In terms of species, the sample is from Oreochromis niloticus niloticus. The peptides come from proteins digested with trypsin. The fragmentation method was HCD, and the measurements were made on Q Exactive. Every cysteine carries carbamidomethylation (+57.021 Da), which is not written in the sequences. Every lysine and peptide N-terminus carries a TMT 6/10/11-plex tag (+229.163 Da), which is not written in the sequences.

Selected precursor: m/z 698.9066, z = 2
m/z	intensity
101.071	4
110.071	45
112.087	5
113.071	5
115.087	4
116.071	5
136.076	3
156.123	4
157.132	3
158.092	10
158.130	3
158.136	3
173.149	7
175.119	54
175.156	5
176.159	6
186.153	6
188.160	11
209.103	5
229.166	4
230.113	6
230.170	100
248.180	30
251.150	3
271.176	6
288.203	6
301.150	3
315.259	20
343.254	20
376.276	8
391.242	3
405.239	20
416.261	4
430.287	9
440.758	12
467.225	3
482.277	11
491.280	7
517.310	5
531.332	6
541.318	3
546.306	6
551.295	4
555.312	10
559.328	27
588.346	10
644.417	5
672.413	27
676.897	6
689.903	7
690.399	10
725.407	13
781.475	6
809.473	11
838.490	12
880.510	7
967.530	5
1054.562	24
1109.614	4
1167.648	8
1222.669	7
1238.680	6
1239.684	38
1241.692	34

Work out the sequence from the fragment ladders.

The precursor at m/z 698.9066 with charge 2+ has a neutral mass of 1395.799 Da.

y ions, from the C-terminus, starting at water plus a proton (19.018):
y1 175.119: +156.101 = R
y2 288.203: +113.084 = L/I
y3 416.261: +128.058 = Q
y4 517.310: +101.049 = T
y5 588.346: +71.036 = A
y6 725.407: +137.061 = H
y7 838.490: +113.083 = L/I
y8 967.530: +129.040 = E
y9 1054.562: +87.032 = S
What remains between the final y ion and the whole peptide (MH+)? 342.24 = L/I with the terminal +229.16

Starting from a proton (1.007), the b series reads from the N-terminus:
b1 343.254: +342.247 = L/I with the terminal +229.16
b2 430.287: +87.033 = S
b3 559.328: +129.041 = E
b4 672.413: +113.085 = L/I
b5 809.473: +137.060 = H
b6 880.510: +71.037 = A
b8 1109.614: +229.104 = possibly Q + T (order not shown)
Subtract the last b ion from the whole peptide (MH+, less water): 269.18 = possibly L/I + R (order not shown)

Peptide matched to the spectrum: LSELHATQLR, computed mass 1395.804 Da. These steps cannot tell L from I.

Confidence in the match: near certain
Interpreted peaks: y1+ at 175.119, y2+ at 288.203, y3+ at 416.261, y4+ at 517.310, y5+ at 588.346, y6+ at 725.407, y7+ at 838.490, y8+ at 967.530, y9+ at 1054.562, b1+ at 343.254, b2+ at 430.287, b3+ at 559.328, b4+ at 672.413, b5+ at 809.473, b5++ at 405.239, b6+ at 880.510, b6++ at 440.758, b7++ at 491.280, b8+ at 1109.614, b8++ at 555.312, y1-NH3+ at 158.092, y2-NH3+ at 271.176, b3-H2O+ at 541.318, b7-H2O++ at 482.277, b8-H2O++ at 546.306, a1+ at 315.259, a3+ at 531.332, a4+ at 644.417, a5+ at 781.475, prec-H2O++ at 689.903, prec-NH3++ at 690.399, HA internal at 209.103, TQ internal at 230.113, LH internal at 251.150, ATQ internal at 301.150, SELH internal at 467.225, immonium Q at 101.071, immonium H at 110.071, immonium R-NH3 at 112.087, tag ion at 230.170